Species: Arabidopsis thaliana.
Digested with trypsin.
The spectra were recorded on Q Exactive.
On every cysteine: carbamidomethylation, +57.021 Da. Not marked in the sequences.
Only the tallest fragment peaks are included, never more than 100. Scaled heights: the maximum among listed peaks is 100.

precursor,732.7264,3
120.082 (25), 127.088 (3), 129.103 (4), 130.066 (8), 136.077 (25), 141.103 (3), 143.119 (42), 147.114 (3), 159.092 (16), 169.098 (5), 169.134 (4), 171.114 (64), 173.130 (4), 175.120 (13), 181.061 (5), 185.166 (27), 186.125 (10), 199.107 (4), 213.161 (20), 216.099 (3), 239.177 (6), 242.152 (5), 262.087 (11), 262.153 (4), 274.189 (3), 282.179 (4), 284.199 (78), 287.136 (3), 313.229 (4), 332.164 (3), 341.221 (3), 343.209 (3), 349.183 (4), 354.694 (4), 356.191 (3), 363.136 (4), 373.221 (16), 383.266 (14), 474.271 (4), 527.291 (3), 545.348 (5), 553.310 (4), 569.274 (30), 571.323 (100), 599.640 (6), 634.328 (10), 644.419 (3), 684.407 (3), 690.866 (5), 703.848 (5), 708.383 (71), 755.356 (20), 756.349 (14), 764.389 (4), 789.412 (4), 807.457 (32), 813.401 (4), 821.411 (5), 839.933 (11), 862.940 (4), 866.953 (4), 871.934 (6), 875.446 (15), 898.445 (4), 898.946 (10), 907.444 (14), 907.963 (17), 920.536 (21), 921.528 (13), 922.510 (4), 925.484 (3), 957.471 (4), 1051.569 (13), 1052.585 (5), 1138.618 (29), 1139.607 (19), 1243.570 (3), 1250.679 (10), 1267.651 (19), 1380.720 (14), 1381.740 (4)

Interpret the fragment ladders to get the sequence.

A precursor at m/z 732.7264 with charge 3+ means a neutral mass of 2195.157 Da.

The y ladder begins at 19.018 (water plus a proton) and is read from the C-terminus:
y1 175.120: +156.102 = R
y3 373.221: +198.101 = a mass that would fit P + T
y4 474.271: +101.050 = T
y5 571.323: +97.052 = P
y6 708.383: +137.060 = H
y7 807.457: +99.074 = V
y8 920.536: +113.079 = L/I
y9 1051.569: +131.033 = M
y10 1138.618: +87.049 = S
y11 1267.651: +129.033 = E
y12 1380.720: +113.069 = L/I
From the end of the y ladder to the whole peptide (MH+): 815.44 = residues not identified by this step

b ladder (N-terminus first), start = proton (1.007):
b2 171.114: +170.107 = a mass that would fit A + V, or G + L/I
b3 284.199: +113.085 = L/I
b4 383.266: +99.067 = V

Between the cleavages of b 383.266 and y 1380.720, by the precursor mass: 433.19 = residues not identified by this step

These singly charged ions give only part of the sequence: {170.107}LV{433.19}LESMLVHPT{198.101}R. Each L may be isoleucine.

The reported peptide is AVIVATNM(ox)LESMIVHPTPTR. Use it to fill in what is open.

AV weighs 170.106, for the gap of 170.107.
ATNM(ox) weighs 433.163, for the gap of 433.19.
PT weighs 198.100, for the gap of 198.101.
The whole peptide comes to 2195.144 Da, against 2195.157 measured.

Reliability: near certain, 99%
Annotated peaks:
a2 143.119
b2 171.114
y1 175.120
VI-CO internal 185.166
PT internal 199.107
VI internal 213.161
TN internal 216.099
NM(ox) internal 262.087
b3 284.199
ATN internal 287.136
SMI internal 332.164
y6²⁺ 354.694
y3-NH3 356.191
TNM(ox) internal 363.136
y3 373.221
b4 383.266
y4 474.271
y5-H2O 553.310
y5 571.323
y11²⁺ 634.328
y12²⁺ 690.866
y6 708.383
y13²⁺ 764.389
y14-CH4SO²⁺ 789.412
y7 807.457
y14²⁺ 821.411
y15-CH4SO²⁺ 839.933
y15-H2O²⁺ 862.940
y15²⁺ 871.934
y16-H2O²⁺ 898.445
y16-NH3²⁺ 898.946
y16²⁺ 907.444
y8 920.536
y9 1051.569
y10 1138.618
y11 1267.651
y12 1380.720